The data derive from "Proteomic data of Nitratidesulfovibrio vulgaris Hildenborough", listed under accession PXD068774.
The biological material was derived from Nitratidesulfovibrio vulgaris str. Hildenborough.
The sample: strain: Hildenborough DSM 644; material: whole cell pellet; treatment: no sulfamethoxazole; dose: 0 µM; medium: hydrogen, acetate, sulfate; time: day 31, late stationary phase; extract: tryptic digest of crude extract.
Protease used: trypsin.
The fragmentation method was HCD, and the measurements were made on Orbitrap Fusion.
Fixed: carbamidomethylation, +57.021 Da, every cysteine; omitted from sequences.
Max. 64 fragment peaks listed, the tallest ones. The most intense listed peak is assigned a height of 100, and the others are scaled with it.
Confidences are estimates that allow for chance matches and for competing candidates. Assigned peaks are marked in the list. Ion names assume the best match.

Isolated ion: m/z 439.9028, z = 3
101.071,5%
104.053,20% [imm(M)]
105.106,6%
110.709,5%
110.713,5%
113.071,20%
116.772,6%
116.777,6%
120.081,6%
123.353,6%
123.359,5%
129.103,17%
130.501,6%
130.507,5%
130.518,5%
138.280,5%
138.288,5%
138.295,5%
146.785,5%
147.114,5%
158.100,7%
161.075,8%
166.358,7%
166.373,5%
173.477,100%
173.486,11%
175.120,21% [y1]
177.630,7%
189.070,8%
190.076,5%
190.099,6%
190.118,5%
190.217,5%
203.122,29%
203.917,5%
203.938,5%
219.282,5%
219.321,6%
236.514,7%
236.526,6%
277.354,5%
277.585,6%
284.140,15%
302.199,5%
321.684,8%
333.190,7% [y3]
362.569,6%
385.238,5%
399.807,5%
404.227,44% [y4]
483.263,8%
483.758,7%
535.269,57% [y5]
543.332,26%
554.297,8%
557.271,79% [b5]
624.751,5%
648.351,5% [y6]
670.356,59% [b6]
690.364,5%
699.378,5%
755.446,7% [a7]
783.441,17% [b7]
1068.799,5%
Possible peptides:
- AVRDDLIMATGR (prob. 99%)
Elemental formula: C54H96N18O18S
Theoretical neutral mass: 1316.6871 Da
Precursor mass error: -0.4 ppm
Cleavages seen: 6 of 11
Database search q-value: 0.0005
Protein: NADP-dependent malic enzyme-related protein (DVU_0414, Q72F04)
Protein positions: 298-309
Taxon: Nitratidesulfovibrio vulgaris
Measured neutral mass: 1316.687 Da
Order not fixed by the main ion series: A1-D5, T10-G11